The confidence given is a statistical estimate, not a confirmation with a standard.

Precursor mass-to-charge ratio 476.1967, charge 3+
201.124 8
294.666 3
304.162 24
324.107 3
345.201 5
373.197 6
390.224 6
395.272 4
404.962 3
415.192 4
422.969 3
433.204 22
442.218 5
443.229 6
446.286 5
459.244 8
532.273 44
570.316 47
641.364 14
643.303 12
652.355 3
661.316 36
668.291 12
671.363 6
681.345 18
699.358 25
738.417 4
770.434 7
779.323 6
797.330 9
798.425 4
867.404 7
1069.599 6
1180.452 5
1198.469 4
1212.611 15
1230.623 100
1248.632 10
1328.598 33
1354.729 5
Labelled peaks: 304.162 -> y2 +ER, 433.204 -> y3 +E, 532.273 -> y4 +V, 661.316 -> y5 +E, 324.107 -> b2 +RS(ph), 415.192 -> y3-H2O, 643.303 -> y5-H2O, 373.197 -> b3-H3PO4, 668.291 -> b5-H3PO4, 797.330 -> b6-H3PO4
Suggested sequence: RS(ph)FS(ph)KEVEER
Estimated confidence: almost certain, 99%
Not ruled out: n/a
Monoisotopic mass: 1425.5691 Da
Explained intensity: 31%
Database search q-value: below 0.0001
Protein match: Eukaryotic translation initiation factor 4 gamma 1 (EIF4G1, Q04637)
Taxon: Homo sapiens
Precursor neutral mass: 1425.568 Da

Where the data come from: The material is from Homo sapiens. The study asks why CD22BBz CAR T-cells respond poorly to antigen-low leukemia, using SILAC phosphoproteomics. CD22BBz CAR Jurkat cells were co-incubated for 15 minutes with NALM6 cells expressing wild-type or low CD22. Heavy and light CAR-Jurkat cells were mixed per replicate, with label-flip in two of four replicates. Proteins were subjected to digestion with trypsin. Measured on Q Exactive HF-X. Peaks come from MaxQuant's processed lists, in which most multiply charged fragments are given as 1+.